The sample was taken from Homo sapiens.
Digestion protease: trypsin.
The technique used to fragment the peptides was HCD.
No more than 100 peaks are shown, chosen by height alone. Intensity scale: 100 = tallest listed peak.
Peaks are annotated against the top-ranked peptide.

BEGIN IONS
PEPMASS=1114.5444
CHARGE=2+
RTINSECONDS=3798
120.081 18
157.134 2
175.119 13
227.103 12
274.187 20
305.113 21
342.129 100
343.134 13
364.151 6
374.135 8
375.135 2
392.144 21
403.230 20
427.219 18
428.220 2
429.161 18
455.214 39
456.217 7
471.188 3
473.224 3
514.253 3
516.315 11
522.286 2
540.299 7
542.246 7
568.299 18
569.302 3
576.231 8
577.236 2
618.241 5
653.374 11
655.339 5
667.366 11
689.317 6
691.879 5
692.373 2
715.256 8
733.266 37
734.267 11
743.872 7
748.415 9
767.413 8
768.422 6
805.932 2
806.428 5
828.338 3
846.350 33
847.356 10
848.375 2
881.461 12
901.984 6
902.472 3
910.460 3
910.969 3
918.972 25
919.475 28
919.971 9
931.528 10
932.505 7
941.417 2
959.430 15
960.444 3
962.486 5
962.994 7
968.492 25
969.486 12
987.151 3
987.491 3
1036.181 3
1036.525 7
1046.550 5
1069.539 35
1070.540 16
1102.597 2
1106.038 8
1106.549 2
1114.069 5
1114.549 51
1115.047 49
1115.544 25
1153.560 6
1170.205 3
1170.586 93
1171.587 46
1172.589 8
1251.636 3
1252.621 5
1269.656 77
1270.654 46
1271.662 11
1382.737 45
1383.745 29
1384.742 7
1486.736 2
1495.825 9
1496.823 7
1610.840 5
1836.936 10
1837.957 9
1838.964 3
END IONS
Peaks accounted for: 120.08 is imm. F | 175.12 is y1 | 227.10 is internal-PE | 274.19 is y2 | 305.11 is b2 | 342.13 is internal-PED | 343.13 is internal-PED isotope | 364.15 is a3 | 374.14 is b3-H2O | 375.14 is b3-H2O isotope | 392.14 is b3 | 403.23 is y3 | 429.16 is internal-SPED | 455.21 is internal-PEDI | 456.22 is internal-PEDI isotope | 471.19 is b4-H2O | 516.32 is y4 | 568.30 is internal-PEDII | 569.30 is internal-PEDII isotope | 618.24 is b5 | 653.37 is y5 | 667.37 is internal-PEDIIV | 691.88 is y12++ | 715.26 is b6-H2O | 733.27 is b6 | 734.27 is b6 isotope | 748.42 is y13++ | 767.41 is y6 | 768.42 is y6 isotope | 805.93 is y14++ | 828.34 is b7-H2O | 846.35 is b7 | 847.36 is b7 isotope | 848.38 is b15-NH3++ | 881.46 is y7 | 910.46 is y16-NH3++ | 910.97 is y16-NH3++ isotope | 918.97 is y16++ | 919.48 is y16++ isotope | 919.97 is y16++ 2nd isotope | 941.42 is b8-H2O | 959.43 is b8 | 962.49 is y17++ | 962.99 is y17++ isotope | 968.49 is y8 | 1069.54 is y9 | 1070.54 is y9 isotope | 1106.04 is parent-NH3++ | 1106.55 is parent-NH3++ isotope | 1114.55 is parent++ | 1115.05 is parent++ isotope | 1115.54 is parent++ 2nd isotope | 1153.56 is y10-NH3 | 1170.59 is y10 | 1171.59 is y10 isotope | 1172.59 is y10 2nd isotope | 1251.64 is y11-H2O | 1252.62 is y11-NH3 | 1269.66 is y11 | 1270.65 is y11 isotope | 1271.66 is y11 2nd isotope | 1382.74 is y12 | 1383.75 is y12 isotope | 1384.74 is y12 2nd isotope | 1495.83 is y13 | 1496.82 is y13 isotope | 1610.84 is y14 | 1836.94 is y16
Sequence: [Acetyl]-DFSPEDIIVTTSNNHIEVR
Confidence in the match: almost certain, 99%
Formula: C96H150N26O35
Precursor mass error: -0.6 ppm
Intensity explained: 88%
Protein match: Heat shock protein beta-7 (HSPB7, Q9UBY9)
Taxon: Homo sapiens
Residues whose order the peaks leave open: D1-F2, P4-E5